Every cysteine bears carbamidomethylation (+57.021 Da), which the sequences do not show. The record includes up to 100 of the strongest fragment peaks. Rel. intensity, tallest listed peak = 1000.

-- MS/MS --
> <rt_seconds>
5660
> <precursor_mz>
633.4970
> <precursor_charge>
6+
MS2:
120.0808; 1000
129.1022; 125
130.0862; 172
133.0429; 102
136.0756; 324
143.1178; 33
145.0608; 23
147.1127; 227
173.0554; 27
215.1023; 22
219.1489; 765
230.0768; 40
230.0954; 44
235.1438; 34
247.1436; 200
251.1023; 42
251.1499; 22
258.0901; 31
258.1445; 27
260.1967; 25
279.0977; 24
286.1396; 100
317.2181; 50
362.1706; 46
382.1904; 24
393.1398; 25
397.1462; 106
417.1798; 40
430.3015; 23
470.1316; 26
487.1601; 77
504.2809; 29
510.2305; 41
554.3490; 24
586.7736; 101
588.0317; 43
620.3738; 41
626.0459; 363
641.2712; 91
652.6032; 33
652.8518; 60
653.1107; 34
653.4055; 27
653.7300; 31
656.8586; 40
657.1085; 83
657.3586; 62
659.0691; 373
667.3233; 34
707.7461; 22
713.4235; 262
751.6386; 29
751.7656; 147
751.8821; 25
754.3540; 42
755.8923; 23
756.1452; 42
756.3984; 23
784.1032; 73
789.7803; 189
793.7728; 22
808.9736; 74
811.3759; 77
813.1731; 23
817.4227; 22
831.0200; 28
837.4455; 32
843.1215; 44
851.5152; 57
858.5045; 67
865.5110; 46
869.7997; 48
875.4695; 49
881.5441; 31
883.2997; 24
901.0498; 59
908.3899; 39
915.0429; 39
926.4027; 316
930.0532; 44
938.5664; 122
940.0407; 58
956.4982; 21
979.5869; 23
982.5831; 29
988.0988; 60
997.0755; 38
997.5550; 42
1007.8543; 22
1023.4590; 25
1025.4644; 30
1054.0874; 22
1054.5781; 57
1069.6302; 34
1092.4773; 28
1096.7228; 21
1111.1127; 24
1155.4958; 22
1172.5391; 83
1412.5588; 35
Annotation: [(147.1127, "y1 +K"), (260.1967, "y2 +I"), (317.2181, "y3 +G"), (430.3015, "y4 +L"), (1096.7228, "y10"), (831.0200, "y15^2"), (554.3490, "y15^3"), (881.5441, "y16^2 +T"), (588.0317, "y16^3"), (938.5664, "y17^2 +N"), (626.0459, "y17^3"), (988.0988, "y18^2 +V"), (659.0691, "y18^3"), (1069.6302, "y19^2 +Y"), (713.4235, "y19^3"), (751.7656, "y20^3 +D"), (789.7803, "y21^3 +N"), (843.1215, "y22^3 +C"), (875.4695, "y23^3 +P"), (247.1436, "b2 +FV"), (362.1706, "b3 +D"), (1172.5391, "b11"), (586.7736, "b11^2"), (129.1022, "y1-H2O"), (130.0862, "y1-NH3"), (930.0532, "y17-NH3^2"), (979.5869, "y18-NH3^2"), (219.1489, "a2"), (145.0608, "int SG"), (173.0554, "int DG"), (215.1023, "int VD"), (230.0768, "int ND"), (230.0954, "int PC-CO"), (251.1023, "int DY-CO"), (251.1499, "int IH"), (258.0901, "int PC"), (279.0977, "int DY"), (286.1396, "int DGL"), (382.1904, "int MIH"), (393.1398, "int NDY"), (397.1462, "int HSGD"), (417.1798, "int DGLM"), (487.1601, "int DPCN"), (120.0808, "imm(F)"), (133.0429, "imm(C(cam))"), (136.0756, "imm(Y)")]
Leading candidate: FVDGLMIHSGDPCNDYVNTATRHVLLRQGVLGIK (90%)
Modified residues: only the fixed ones; Elemental formula: C166H267N49O49S2; Matched intensity: 71%; Backbone bonds with an ion: 16 of 33; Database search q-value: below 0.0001; Neutral mass: 3794.938 Da

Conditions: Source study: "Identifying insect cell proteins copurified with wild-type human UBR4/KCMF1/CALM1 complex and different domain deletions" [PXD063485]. organism=Trichoplusia ni. The sample: strain: High Five cells; material: purified recombinant human UBR4/KCMF1/CALM1 complex with copurified insect proteins; extract: HisTrap affinity and size-exclusion purification. The digesting enzyme was trypsin. The fragmentation method was HCD, and the measurements were made on Orbitrap Exploris 480.